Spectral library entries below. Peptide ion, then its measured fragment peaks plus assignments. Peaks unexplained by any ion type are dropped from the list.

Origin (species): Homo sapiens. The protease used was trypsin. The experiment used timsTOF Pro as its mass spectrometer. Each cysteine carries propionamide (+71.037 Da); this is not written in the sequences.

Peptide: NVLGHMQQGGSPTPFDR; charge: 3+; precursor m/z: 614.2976
308.174   7 (int(LGH))
326.128   4 (int(GHM))
437.218   4 (y(3))
474.232   4 (b(9)-H2O++)
517.251   5 (y(4)-NH3)
521.281   6 (b(5))
522.745   8 (y(10)-NH3++)
534.265   75 (y(4))
635.317   22 (y(5))
645.297   9 (b(13)-H2O++)
652.327   8 (b(6))
714.354   4 (y(6)-H2O)
732.368   100 (y(6))
763.359   4 (b(7)-NH3)
805.373   7 (y(15)-H2O++)
805.877   13 (y(15)-NH3++)
819.402   25 (y(7))
876.431   16 (y(8))
908.436   7 (b(8))
933.449   26 (y(9))
1022.474   3 (b(10))
1061.501   12 (y(10))
1092.491   7 (b(11)-NH3)
1109.513   7 (b(11))
1110.516   10 (b(11) 13C)
1189.559   14 (y(11))
1457.663   12 (y(13))
1496.680   11 (y(14)-H2O)
1514.696   17 (y(14))
1627.769   66 (y(15))
Conf.: 99%